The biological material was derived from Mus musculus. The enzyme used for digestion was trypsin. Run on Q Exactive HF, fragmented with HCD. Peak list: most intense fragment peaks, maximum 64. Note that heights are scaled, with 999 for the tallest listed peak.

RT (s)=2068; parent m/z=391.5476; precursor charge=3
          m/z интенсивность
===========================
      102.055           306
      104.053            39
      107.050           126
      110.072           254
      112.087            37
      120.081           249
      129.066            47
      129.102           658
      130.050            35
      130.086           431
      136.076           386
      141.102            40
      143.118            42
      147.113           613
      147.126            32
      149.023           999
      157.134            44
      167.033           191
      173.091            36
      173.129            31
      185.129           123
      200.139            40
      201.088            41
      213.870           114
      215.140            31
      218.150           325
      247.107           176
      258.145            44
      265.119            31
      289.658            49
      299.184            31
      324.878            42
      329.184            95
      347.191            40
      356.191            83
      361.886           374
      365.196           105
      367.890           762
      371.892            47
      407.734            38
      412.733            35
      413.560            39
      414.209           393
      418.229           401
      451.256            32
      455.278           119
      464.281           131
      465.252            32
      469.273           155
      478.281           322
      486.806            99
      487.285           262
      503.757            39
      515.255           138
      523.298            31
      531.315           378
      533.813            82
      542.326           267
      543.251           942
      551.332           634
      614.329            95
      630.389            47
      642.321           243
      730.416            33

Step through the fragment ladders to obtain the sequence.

Neutral precursor mass: 1171.621 Da, from m/z 391.5476 at charge 3+.

The y series is read from the C-terminus and starts from water plus a proton (19.018):
y1 147.113: +128.095 = K
y2 218.150: +71.037 = A
y3 347.191: +129.041 = E
y4 418.229: +71.038 = A
y5 531.315: +113.086 = L/I
y6 630.389: +99.074 = V
Gap from the last y ion to MH+: 542.24 = unidentified residues

b ions in order from the N-terminus, measured from a proton (1.007):
b? 299.184: +298.177 = unidentified residues
b? 414.209: +115.025 = D
b? 543.251: +129.042 = E
b? 642.321: +99.070 = V

These steps get as far as {298.177}DEVLAEAK, leaving the gaps open. L stands for leucine or isoleucine, which have the same mass.

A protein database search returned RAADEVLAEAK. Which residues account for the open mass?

The gap of 298.177 is RAA, calculated 298.175.
The peptide's calculated mass is 1171.620 Da.

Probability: 99%
Assignments:
mz,ion
147.113,y1
218.150,y2
347.191,y3
418.229,y4
531.315,y5
630.389,y6
299.184,b3
414.209,b4
543.251,b5
642.321,b6
129.102,y1-H2O
130.086,y1-NH3
200.139,y2-H2O
329.184,y3-H2O
515.255,a5
614.329,a6
102.055,imm E
112.087,imm R-NH3